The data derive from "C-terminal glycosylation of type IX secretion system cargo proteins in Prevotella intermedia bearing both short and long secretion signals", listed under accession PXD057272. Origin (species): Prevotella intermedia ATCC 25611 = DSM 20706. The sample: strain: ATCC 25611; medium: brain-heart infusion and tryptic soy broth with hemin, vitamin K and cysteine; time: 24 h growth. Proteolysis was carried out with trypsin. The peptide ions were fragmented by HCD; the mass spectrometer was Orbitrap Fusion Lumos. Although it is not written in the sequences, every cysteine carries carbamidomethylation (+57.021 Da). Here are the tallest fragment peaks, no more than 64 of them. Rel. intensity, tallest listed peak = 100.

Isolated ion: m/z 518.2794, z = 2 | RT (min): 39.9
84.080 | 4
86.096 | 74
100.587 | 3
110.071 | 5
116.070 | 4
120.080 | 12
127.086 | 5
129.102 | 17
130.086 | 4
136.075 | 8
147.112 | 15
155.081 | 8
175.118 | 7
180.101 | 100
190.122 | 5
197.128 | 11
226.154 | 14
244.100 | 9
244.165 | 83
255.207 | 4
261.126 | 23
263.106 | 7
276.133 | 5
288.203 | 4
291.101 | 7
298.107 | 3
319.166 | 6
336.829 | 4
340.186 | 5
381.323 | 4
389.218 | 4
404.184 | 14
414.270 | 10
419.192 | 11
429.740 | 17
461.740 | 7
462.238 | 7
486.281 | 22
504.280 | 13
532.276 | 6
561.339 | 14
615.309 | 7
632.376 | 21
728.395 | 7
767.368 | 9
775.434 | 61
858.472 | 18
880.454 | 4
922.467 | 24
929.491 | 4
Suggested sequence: IM[+15.9949]E[+14.0157]AFGLPK (confidence 90%)
PTMs: oxidation on M2 and methylation on E3 | Molecular formula: C48H78N10O13S | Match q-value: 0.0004
What each peak is: 147.112 is y1 | 244.165 is y2 | 414.270 is y4 | 561.339 is y5 | 632.376 is y6 | 775.434 is y7 | 922.467 is y8 | 461.740 is y8++ | 261.126 is b2 | 404.184 is b3 | 129.102 is y1-H2O | 130.086 is y1-NH3 | 226.154 is y2-H2O | 858.472 is y8-CH4SO | 429.740 is y8-CH4SO++ | 197.128 is b2-CH4SO | 340.186 is b3-CH4SO | 615.309 is b6-CH4SO | 728.395 is b7-CH4SO | 486.281 is precursor-CH4SO++ | 263.106 is internal-M[+15.9949]E[+14.0157]-CO | 276.133 is internal-AFG | 291.101 is internal-M[+15.9949]E[+14.0157] | 389.218 is internal-AFGL | 419.192 is internal-E[+14.0157]AFG | 84.080 is immonium K-NH3 | 86.096 is immonium L/I | 120.080 is immonium F | 462.238 is y8++ isotope